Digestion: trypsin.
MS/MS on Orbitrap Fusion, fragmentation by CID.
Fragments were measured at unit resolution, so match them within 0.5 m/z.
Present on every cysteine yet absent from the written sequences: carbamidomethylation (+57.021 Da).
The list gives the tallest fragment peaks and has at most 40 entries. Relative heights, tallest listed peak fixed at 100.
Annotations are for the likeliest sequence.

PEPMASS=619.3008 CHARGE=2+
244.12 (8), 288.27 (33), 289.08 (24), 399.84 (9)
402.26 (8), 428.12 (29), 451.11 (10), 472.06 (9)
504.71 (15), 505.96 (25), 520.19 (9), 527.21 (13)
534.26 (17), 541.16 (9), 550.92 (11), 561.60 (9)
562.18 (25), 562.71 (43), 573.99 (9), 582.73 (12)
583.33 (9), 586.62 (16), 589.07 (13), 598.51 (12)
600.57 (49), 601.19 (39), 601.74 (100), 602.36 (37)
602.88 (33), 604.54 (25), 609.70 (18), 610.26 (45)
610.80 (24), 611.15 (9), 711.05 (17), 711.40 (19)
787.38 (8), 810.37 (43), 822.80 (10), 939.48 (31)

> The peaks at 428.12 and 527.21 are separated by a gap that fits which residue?
gap=99.09; residue=valine (V); residue mass=99.07

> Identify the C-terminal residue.
That is lysine (K).

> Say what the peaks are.
428.12 (b4); 451.11 (y4); 527.21 (b5); 534.26 (y9(2+)); 562.71 (y10(2+)); 610.26 (prec-H2O(2+)); 711.40 (y6); 787.38 (b7); 810.37 (y7); 939.48 (y8)

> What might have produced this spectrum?
  LGKEVEMSGCK | 0.99

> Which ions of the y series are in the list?
y4, y6, y7, y8, y9 and y10.